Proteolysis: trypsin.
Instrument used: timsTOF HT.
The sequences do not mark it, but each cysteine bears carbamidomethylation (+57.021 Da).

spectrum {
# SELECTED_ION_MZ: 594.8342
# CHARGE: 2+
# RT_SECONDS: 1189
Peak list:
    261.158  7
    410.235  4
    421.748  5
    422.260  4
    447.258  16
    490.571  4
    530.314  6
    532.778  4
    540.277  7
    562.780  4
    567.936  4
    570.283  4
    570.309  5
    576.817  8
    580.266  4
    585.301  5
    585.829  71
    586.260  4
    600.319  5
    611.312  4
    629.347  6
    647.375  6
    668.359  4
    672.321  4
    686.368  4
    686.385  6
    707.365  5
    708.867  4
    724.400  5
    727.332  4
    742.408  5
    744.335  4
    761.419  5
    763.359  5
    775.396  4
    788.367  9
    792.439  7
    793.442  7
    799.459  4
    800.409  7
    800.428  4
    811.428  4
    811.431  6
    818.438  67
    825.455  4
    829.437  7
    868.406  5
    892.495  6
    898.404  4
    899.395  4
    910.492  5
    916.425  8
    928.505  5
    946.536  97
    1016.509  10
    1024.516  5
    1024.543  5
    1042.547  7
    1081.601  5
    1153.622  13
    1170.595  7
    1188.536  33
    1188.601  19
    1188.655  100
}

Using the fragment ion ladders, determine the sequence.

The neutral mass of the precursor (m/z 594.8342, 2+) is 1187.654 Da.

Here is the y series, read from the C-terminus and starting from water plus a proton (19.018):
y2 261.158: +242.140 = a gap that may be E + L/I, or K + N (this step gives no order)
y4 447.258: +186.100 = a gap that may be S + V (this step gives no order)
y6 647.375: +200.117 = a gap that may be L/I + S, or T + V (this step gives no order)
y7 761.419: +114.044 = N
y8 818.438: +57.019 = G
y9 946.536: +128.098 = K
Gap between the last y ion and the whole peptide (MH+): 242.13 = a gap that may be E + L/I, or K + N (this step gives no order)

b series, read from the N-terminus, starting from a proton (1.007):
b? 742.408: +741.401 = a stretch of undetermined residues
b? 829.437: +87.029 = S
b? 928.505: +99.068 = V
b? 1042.547: +114.042 = N
Final b -> MH+ less water: 128.10 = K

That gives <242.13>KGN<200.117>SVNK; these steps do not settle the rest.

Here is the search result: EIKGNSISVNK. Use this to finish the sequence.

The gap of 242.13 is EI, calculated 242.127.
The gap of 200.117 is SI, calculated 200.116.
Its calculated mass is 1187.651 Da, and the precursor gives 1187.654.

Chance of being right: 0.99
Assigned peaks: 261.158 [y2] | 447.258 [y4] | 647.375 [y6] | 761.419 [y7] | 818.438 [y8] | 946.536 [y9] | 530.314 [y10^2] | 742.408 [b7] | 829.437 [b8] | 928.505 [b9] | 1042.547 [b10] | 800.428 [y8-18] | 410.235 [b4-18] | 611.312 [b6-18] | 724.400 [b7-18] | 811.431 [b8-18] | 910.492 [b9-18] | 1024.543 [b10-18] | 585.829 [prec-18^2] | 1188.655 [prec]